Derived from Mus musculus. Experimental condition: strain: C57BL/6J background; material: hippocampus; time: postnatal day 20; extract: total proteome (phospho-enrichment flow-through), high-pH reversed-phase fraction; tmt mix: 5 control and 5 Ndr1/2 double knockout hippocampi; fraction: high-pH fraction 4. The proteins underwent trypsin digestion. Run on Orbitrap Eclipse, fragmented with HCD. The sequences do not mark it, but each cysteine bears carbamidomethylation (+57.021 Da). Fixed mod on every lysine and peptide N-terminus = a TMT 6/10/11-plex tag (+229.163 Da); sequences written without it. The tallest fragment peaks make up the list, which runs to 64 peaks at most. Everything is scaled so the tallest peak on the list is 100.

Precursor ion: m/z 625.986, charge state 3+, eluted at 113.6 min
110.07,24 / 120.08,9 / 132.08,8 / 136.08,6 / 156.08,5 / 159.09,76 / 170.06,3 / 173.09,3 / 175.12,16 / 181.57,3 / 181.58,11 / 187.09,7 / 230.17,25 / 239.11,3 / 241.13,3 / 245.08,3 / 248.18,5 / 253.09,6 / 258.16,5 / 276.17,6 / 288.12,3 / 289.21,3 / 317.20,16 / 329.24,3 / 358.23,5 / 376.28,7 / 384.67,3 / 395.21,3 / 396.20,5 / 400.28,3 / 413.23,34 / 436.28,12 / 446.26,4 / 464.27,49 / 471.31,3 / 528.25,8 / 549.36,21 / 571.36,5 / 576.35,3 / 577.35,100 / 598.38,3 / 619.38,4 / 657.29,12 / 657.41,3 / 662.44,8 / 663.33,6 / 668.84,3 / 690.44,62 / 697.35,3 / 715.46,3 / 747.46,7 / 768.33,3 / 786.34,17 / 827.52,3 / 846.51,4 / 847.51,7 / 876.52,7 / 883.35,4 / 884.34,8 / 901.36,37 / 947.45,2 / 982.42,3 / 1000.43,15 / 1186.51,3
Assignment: SFLIWVN[+0.9840]EEDHTR, probability 99%
Modified residues: deamidation on N7 | Share of listed intensity explained: 81% | Organism: Mus musculus | Neutral mass: 1874.936 Da
Matched peaks: 175.12 = y1; 276.17 = y2; 413.23 = y3; 528.25 = y4; 657.29 = y5; 786.34 = y6; 901.36 = y7; 1000.43 = y8; 1186.51 = y9; 317.20 = b1; 464.27 = b2; 577.35 = b3; 690.44 = b4; 876.52 = b5; 395.21 = y3-H2O; 396.20 = y3-NH3; 768.33 = y6-H2O; 384.67 = y6-H2O(2+); 883.35 = y7-H2O; 884.34 = y7-NH3; 982.42 = y8-H2O; 446.26 = b2-H2O; 289.21 = a1; 436.28 = a2; 549.36 = a3; 662.44 = a4; 239.11 = HT internal; 245.08 = N[+0.9840]E internal; 253.09 = DH internal; 110.07 = immonium H; 120.08 = immonium F; 159.09 = immonium W; 230.17 = intact tag